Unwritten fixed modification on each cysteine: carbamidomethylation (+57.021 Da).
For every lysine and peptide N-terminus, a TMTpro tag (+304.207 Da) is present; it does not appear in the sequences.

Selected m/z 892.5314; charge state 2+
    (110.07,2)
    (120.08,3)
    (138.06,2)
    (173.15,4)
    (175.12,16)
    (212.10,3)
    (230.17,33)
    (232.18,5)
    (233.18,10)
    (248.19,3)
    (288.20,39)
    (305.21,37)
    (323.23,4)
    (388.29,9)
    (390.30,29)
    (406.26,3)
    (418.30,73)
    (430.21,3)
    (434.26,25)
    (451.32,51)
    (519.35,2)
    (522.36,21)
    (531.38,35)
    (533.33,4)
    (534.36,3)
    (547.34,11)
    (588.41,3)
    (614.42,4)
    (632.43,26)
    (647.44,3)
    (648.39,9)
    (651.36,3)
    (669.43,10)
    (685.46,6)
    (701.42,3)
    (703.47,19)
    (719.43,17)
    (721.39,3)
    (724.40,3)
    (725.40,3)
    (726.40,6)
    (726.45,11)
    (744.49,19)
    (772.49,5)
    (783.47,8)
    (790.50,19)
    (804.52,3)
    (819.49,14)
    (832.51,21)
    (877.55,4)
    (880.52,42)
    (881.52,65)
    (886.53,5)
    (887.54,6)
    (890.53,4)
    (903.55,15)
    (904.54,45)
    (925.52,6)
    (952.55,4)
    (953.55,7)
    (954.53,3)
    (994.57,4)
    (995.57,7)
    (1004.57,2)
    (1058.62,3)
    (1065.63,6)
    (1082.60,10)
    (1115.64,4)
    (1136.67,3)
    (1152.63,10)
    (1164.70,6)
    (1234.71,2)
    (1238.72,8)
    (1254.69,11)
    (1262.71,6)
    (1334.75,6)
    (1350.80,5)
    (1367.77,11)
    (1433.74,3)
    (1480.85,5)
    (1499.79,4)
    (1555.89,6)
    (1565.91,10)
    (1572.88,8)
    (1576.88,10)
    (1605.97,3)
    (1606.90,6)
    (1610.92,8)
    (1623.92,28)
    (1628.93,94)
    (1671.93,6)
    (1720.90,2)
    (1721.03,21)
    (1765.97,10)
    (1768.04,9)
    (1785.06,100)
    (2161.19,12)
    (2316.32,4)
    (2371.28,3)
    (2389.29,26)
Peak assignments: [(451.32, "y1 +K"), (522.36, "y2 +A"), (669.43, "y3 +F"), (726.45, "y4 +G"), (783.47, "y5 +G"), (880.52, "y6 +P"), (994.57, "y7 +N"), (1152.63, "y9 +AS"), (418.30, "b1 +I"), (531.38, "b2 +L"), (632.43, "b3 +T"), (703.47, "b4 +A"), (790.50, "b5 +S"), (904.54, "b6 +N"), (1058.62, "b8 +PG"), (1115.64, "b9 +G"), (1262.71, "b10 +F"), (614.42, "b3-H2O"), (685.46, "b4-H2O"), (772.49, "b5-H2O"), (886.53, "b6-H2O"), (390.30, "a1"), (1234.71, "a10"), (212.10, "PGG internal"), (430.21, "PGGFA internal"), (120.08, "imm(F)"), (305.21, "whole tag"), (887.54, "b6-H2O isotope")]
First choice: ILTASNPGGFAK (99%)
Error: -0.4 ppm
Backbone bonds with an ion: 11 of 11
From protein: Titin (TTN, A0A9F5I8Y1)
Measured neutral mass: 1783.048 Da
Peptide ends: one end was not made by the enzyme
Order not fixed by the main ion series: none

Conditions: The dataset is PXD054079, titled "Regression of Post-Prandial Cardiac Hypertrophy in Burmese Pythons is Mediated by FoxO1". The biological source of the sample is Python bivittatus. The sample: material: heart ventricle tissue; mixed: pooled feeding timepoints (TMT multiplex). The proteins underwent trypsin digestion. The peptides were measured on Q Exactive HF-X. Fragments with a clear isotope pattern were recalculated as singly charged ions.